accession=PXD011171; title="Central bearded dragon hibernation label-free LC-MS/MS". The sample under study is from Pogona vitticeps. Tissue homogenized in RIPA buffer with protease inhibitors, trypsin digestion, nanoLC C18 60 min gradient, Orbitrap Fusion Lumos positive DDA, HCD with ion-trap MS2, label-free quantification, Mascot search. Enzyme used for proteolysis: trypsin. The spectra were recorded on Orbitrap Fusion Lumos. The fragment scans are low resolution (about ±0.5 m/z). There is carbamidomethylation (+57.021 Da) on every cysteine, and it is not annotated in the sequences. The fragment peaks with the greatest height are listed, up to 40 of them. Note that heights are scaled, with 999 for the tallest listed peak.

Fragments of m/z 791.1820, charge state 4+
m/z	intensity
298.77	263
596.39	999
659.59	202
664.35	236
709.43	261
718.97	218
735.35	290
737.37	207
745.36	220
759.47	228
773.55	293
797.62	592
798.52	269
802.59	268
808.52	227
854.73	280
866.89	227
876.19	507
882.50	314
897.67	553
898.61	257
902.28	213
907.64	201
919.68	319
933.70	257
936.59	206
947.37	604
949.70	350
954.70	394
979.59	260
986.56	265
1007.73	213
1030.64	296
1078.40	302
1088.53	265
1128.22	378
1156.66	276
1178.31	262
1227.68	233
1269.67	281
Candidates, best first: {"AEVKGFLGPEQLPDSLKGCEVVVIPAGVPR": 0.90}
Mods: only the fixed ones
Formula: C142H233N37O42S
Intensity explained: 42%
Backbone bonds with an ion: 10 of 29
Protein match: Malate dehydrogenase (MDH2, A0ABM5EMH6)
Location: 75-104
Fragment assignments: y6++ (298.77) | y6 (596.39) | y7 (709.43) | b7 (745.36) | y15++ (797.62) | b8 (802.59) | y8 (808.52) | b9-NH3 (882.50) | y9 (907.64) | y18++ (947.37) | b20++ (1078.40) | b21++ (1128.22) | b11 (1156.66) | b12 (1269.67)